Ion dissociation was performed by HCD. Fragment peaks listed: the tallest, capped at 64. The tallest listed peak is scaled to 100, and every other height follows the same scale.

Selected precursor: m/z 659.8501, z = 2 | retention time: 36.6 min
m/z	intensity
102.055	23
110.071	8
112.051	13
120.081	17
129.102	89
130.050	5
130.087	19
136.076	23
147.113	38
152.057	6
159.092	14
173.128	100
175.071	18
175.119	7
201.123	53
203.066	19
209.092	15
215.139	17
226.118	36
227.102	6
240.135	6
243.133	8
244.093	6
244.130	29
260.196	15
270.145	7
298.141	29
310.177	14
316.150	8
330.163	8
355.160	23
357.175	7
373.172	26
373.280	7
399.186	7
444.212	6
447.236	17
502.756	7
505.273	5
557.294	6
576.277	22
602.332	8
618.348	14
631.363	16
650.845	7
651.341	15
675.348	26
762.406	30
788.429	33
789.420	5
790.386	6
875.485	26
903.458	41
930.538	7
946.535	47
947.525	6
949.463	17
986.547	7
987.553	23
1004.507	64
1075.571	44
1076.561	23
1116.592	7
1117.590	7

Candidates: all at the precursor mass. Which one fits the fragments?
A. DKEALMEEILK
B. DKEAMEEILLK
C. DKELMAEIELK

DKEALMEEILK, choice A.

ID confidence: 99%
Peak labels:
y1-18 129.102
y8 946.535
y9 1075.571
y1 147.113
b2-18 226.118
y6 762.406
b2 244.130
b3 373.172
y7 875.485
b3-18 355.160
immonium E 102.055
y1-17 130.087
y5 631.363
prec-17(2+) 651.341
y2 260.196
y10(2+) 602.332
y3 373.280
prec-18(2+) 650.845
b5-18(2+) 270.145
b2-17 227.102
b5 557.294
b4 444.212